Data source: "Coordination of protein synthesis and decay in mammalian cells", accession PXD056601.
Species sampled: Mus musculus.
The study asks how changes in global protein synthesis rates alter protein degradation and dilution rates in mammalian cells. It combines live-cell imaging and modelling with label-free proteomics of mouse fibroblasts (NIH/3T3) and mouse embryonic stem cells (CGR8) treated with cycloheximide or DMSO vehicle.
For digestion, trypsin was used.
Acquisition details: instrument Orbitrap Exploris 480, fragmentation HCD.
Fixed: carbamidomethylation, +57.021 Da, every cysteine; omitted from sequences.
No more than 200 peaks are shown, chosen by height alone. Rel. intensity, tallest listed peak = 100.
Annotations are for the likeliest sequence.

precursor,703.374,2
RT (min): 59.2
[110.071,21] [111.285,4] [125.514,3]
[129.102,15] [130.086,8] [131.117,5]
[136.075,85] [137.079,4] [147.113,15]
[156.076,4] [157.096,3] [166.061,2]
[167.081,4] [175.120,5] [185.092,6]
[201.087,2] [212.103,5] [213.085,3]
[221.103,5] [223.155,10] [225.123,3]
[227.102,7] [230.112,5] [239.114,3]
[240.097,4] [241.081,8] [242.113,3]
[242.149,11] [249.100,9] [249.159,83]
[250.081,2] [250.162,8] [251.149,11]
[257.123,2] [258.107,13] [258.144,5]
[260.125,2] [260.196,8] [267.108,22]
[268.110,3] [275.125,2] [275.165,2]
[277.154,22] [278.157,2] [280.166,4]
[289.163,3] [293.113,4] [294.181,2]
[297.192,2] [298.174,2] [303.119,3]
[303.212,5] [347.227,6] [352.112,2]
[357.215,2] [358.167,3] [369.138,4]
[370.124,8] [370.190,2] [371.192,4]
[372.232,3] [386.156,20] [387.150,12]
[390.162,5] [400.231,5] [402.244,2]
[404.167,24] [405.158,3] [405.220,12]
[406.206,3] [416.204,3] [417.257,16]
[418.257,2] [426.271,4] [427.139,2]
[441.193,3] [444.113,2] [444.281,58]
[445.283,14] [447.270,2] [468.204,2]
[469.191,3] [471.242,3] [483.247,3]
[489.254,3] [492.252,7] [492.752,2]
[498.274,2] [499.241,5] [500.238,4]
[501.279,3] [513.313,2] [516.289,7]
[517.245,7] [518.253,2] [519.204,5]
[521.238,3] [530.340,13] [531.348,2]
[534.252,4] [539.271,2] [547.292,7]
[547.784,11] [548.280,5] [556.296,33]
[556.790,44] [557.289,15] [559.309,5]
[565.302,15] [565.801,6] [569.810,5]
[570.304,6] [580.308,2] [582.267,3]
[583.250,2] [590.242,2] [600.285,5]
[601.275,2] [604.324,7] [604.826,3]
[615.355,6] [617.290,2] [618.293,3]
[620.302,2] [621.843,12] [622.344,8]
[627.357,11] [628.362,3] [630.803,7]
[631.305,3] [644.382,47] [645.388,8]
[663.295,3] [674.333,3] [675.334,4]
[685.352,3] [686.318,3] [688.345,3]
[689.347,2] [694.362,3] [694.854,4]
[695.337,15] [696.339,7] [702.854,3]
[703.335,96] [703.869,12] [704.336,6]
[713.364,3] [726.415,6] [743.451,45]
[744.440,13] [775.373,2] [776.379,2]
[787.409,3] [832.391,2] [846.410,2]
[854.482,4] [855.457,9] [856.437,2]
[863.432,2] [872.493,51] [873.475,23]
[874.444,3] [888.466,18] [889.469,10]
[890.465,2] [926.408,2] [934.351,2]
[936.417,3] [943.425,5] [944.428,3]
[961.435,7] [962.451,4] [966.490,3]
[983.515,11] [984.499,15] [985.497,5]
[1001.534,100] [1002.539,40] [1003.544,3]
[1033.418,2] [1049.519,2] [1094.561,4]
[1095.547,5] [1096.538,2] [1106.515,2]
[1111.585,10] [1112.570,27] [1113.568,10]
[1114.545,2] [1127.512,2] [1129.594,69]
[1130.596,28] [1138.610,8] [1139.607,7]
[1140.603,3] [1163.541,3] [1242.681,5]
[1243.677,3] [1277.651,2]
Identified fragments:
147.113  y1 +K
303.212  y2 +R
417.257  y3 +N
530.340  y4 +I
644.382  y5 +N
743.451  y6 +V
372.232  y6++
872.493  y7 +E
1001.534  y8 +E
1129.594  y9 +Q
565.302  y9++
1242.681  y10 +L
621.843  y10++
277.154  b2 +YL
534.252  b4 +QE
663.295  b5 +E
129.102  y1-H2O
130.086  y1-NH3
400.231  y3-NH3
513.313  y4-NH3
627.357  y5-NH3
854.482  y7-H2O
1111.585  y9-H2O
1112.570  y9-NH3
556.296  y9-H2O++
556.790  y9-NH3++
249.159  a2
230.112  internal QE-CO
240.097  internal QE-H2O
242.149  internal LQ
258.107  internal QE
369.138  internal QEE-H2O
371.192  internal LQE
387.150  internal QEE
498.274  internal NINR
500.238  internal LQEE
136.075  Y immonium
137.079  Y immonium M+1
250.162  a2 M+1
278.157  b2 M+1
418.257  y3 M+1
531.348  y4 M+1
557.289  y9-NH3++ M+1
565.801  y9++ M+1
622.344  y10++ M+1
628.362  y5-NH3 M+1
645.388  y5 M+1
1002.539  y8 M+1
1003.544  y8 M+2
1113.568  y9-NH3 M+1
1130.596  y9 M+1
1243.677  y10 M+1
Best hit: YLQEEVNINRK
ID confidence: 99%
Not ruled out: none
Chemical formula: C61H100N18O20
Cleavages seen: 10 of 10
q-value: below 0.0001
Source protein: Septin-9 (Septin9, Q80UG5)
Position in protein: 388-398
Organism: Mus musculus
Observed mass: 1404.733 Da
Another precursor seems to contribute: EHHITIDDPSLK (2+, m/z 702.86): y2 260.196, b2 267.108, y3 347.227, b3 404.167, y4 444.281, y5 559.309, y6 674.333, b7 846.410, y8 888.466, b8 961.435, y10 1138.610